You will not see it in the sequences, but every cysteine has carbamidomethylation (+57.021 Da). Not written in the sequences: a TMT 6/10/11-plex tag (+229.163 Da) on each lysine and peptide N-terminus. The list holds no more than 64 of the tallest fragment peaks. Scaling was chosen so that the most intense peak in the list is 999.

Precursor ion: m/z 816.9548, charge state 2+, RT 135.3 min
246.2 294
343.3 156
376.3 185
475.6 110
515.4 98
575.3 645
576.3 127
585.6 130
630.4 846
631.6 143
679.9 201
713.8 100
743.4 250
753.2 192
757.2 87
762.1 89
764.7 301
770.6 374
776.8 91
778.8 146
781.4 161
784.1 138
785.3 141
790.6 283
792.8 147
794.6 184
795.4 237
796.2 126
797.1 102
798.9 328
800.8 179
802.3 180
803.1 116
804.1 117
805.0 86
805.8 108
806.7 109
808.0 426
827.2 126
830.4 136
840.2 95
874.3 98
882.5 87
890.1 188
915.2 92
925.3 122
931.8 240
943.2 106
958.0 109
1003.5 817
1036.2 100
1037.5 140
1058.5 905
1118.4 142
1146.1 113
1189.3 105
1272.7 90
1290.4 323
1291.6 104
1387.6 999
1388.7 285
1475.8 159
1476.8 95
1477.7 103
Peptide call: LTADLSLDTLDAR
Conf.: 99%
Next best: nothing close
Theoretical neutral mass: 1631.8933 Da | Precursor error: +1.1 ppm | Intensity explained: 51% | Backbone bonds with an ion: 9 of 12 | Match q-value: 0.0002 | Protein match: LINE-1 type transposase domain-containing protein 1 (L1TD1, Q5T7N2) | Residues: 792-804 | Organism: Homo sapiens | Neutral mass: 1631.895 Da
Identified fragments:
mz,ion
246.2,y2
343.3,b1
515.4,b3
575.3,y5
576.3,y5 13C
630.4,b4
743.4,b5
785.3,y7-H2O
808.0,p-H2O++
830.4,b6
1003.5,y9
1058.5,b8
1118.4,y10
1189.3,y11
1272.7,b10
1290.4,y12
1291.6,y12 13C
1387.6,b11
1388.7,b11 13C

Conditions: The sample analysed here came from Homo sapiens. Recorded for this sample: run type: fraction series; material: hiPSC-derived pancreatic endocrine cells and adult pancreatic islets (mixed in TMT pool); extract: basic pH reversed-phase peptide fraction. Cleavage enzyme: trypsin. MS instrument: Orbitrap Fusion | fragmentation: CID. Fragment m/z values are accurate only to about 0.5.